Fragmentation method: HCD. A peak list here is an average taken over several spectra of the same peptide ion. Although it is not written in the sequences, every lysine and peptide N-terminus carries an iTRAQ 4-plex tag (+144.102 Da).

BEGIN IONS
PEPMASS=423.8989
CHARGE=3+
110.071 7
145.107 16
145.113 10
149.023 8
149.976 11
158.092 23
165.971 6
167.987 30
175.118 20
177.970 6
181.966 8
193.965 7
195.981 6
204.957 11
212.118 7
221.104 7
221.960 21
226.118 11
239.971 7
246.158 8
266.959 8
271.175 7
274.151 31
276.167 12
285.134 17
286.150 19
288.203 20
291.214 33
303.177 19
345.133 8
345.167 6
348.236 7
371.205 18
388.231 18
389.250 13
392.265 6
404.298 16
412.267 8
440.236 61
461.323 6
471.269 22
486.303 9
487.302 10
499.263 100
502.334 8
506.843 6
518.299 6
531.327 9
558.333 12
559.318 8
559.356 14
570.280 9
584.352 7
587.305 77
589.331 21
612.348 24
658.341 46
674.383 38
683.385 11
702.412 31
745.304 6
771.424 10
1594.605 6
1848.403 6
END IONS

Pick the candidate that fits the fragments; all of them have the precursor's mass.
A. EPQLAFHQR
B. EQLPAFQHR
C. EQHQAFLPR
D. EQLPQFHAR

Answer: A
Series b and y, matched ions: 11 for A, 7 for B, 2 for C and 5 for D.

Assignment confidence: 0.99
Peak identities:
175.118	y1+
303.177	y2+
440.236	y3+
587.305	y4+
658.341	y5+
771.424	y6+
274.151	b1+
371.205	b2+
499.263	b3+
612.348	b4+
683.385	b5+
158.092	y1-NH3+
286.150	y2-NH3+
570.280	y4-NH3+
246.158	a1+
471.269	a3+
584.352	a4+
226.118	internal-PQ
285.134	internal-FH
110.071	immonium H
145.107	whole tag